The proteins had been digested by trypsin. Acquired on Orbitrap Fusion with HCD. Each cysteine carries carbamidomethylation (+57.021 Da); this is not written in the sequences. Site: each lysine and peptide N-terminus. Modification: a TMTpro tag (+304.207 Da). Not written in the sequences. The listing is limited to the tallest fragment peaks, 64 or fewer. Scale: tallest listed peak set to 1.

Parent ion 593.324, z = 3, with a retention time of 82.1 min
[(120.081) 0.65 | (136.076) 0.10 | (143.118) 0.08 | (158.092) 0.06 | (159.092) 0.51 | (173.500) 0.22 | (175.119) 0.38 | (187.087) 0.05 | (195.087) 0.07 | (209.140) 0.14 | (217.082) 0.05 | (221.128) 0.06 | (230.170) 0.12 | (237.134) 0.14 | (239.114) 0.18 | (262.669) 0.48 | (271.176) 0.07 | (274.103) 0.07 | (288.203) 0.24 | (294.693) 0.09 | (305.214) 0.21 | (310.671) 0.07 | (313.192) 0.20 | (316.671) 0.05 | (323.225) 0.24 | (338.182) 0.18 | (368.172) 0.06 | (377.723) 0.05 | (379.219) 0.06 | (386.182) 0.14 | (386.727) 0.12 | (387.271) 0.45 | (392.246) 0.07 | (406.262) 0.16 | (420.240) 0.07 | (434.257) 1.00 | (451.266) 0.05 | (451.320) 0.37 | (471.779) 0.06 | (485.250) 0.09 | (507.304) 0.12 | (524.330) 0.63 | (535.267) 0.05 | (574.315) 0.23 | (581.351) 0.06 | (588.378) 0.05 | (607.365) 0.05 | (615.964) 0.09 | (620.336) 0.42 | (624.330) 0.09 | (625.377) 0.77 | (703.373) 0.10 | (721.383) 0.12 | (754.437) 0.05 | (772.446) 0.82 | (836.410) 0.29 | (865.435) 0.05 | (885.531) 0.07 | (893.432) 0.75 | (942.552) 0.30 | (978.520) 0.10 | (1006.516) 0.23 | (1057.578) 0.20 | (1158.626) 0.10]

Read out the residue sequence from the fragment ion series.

The precursor at m/z 593.324 with charge 3+ has a neutral mass of 1776.950 Da.

y series, C-terminal residue first, counted from water plus a proton (19.018):
y1 175.119: +156.101 = R
y2 288.203: +113.084 = L/I
y3 387.271: +99.068 = V
y4 524.330: +137.059 = H
y5 625.377: +101.047 = T
y6 772.446: +147.069 = F
y7 885.531: +113.085 = L/I
y8 942.552: +57.021 = G
y9 1057.578: +115.026 = D
y10 1158.626: +101.048 = T
Whole peptide (MH+) minus the last y ion: 619.33 = maybe E + W, after taking off the terminal +304.21; order not shown

b-ion series, N-terminus onward, starting at 1.007 (a proton):
b1 434.257: +433.250 = E with the terminal +304.21
b2 620.336: +186.079 = W
b3 721.383: +101.047 = T
b4 836.410: +115.027 = D
b5 893.432: +57.022 = G
b6 1006.516: +113.084 = L/I

The matching peptide is EWTDGLFTHVLR; 1776.948 Da is its calculated mass. Note that the steps do not separate L from I.

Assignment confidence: confident
Peak annotations: 120.081 (imm. F), 158.092 (y1-NH3+), 159.092 (imm. W), 175.119 (y1+), 209.140 (internal-HV-CO), 217.082 (internal-TD), 237.134 (internal-HV), 239.114 (internal-TH), 262.669 (y4++), 271.176 (y2-NH3+), 274.103 (internal-TDG), 288.203 (y2+), 305.214 (intact tag), 313.192 (y5++), 338.182 (internal-THV), 368.172 (internal-FTH-H2O), 377.723 (y6-H2O++), 386.182 (internal-FTH), 386.727 (y6++), 387.271 (y3+), 406.262 (a1+), 434.257 (b1+), 451.266 (internal-THVL), 471.779 (y8++), 485.250 (internal-FTHV), 507.304 (y4-NH3+), 524.330 (y4+), 607.365 (y5-H2O+), 620.336 (b2+), 625.377 (y5+), 703.373 (b3-H2O+), 721.383 (b3+), 754.437 (y6-H2O+), 772.446 (y6+), 836.410 (b4+), 865.435 (a5+), 885.531 (y7+), 893.432 (b5+), 942.552 (y8+), 978.520 (a6+), 1006.516 (b6+), 1057.578 (y9+), 1158.626 (y10+)